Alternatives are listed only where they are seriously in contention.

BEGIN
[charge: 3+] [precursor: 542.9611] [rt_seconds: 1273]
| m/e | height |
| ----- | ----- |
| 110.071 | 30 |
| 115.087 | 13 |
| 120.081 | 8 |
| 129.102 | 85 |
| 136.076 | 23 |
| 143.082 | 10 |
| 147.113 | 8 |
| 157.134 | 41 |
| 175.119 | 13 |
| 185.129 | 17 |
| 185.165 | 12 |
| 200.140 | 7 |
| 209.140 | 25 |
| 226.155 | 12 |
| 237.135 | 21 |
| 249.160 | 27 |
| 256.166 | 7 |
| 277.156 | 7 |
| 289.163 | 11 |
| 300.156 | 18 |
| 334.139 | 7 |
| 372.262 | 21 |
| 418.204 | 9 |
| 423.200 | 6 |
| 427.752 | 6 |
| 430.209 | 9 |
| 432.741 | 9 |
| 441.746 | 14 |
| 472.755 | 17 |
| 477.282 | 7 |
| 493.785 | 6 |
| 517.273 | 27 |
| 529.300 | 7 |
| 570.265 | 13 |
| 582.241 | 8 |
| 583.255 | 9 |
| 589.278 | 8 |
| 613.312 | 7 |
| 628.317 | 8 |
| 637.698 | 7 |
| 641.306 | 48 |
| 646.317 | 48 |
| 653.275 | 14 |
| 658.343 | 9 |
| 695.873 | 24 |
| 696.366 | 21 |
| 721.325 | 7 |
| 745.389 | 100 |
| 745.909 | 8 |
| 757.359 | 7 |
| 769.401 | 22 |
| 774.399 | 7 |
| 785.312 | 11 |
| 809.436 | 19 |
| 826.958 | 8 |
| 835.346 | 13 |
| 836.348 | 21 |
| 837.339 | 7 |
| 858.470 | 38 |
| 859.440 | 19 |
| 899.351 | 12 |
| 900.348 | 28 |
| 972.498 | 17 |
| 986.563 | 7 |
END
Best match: HVGEFAKIVEVENR 0.99
PTMs: none
Chemical formula: C72H115N21O22
Mass error: +5.5 ppm
Share of listed intensity explained: 46%
Protein's organism: Methanococcus maripaludis
Precursor neutral mass: 1625.861 Da
Residues the ladder does not order: H1-V2, G3-E4
Fragment annotation: [(175.119, "y1 +R"), (289.163, "y2 +N"), (418.204, "y3 +E"), (517.273, "y4 +V"), (646.317, "y5 +E"), (745.389, "y6 +V"), (858.470, "y7 +I"), (986.563, "y8 +K"), (493.785, "y8^2"), (529.300, "y9^2 +A"), (695.873, "y12^2 +GEF"), (237.135, "b2 +HV"), (423.200, "b4 +GE"), (570.265, "b5 +F"), (641.306, "b6 +A"), (769.401, "b7 +K"), (441.746, "b8^2 +I"), (432.741, "b8-H2O^2"), (209.140, "a2"), (613.312, "a6"), (200.140, "int AK"), (334.139, "int GEF"), (110.071, "imm. H"), (120.081, "imm. F")]

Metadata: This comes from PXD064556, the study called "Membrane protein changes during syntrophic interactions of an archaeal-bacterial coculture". The study's record names Nitratidesulfovibrio vulgaris str. Hildenborough and Methanococcus maripaludis S2. Sample details: treatment: monoculture; material: whole cells; medium: CCMA medium, anaerobic, 37 °C; time: stationary phase. The proteins had been digested by trypsin. MS2 spectra: HCD, acquired on Orbitrap Exploris 480.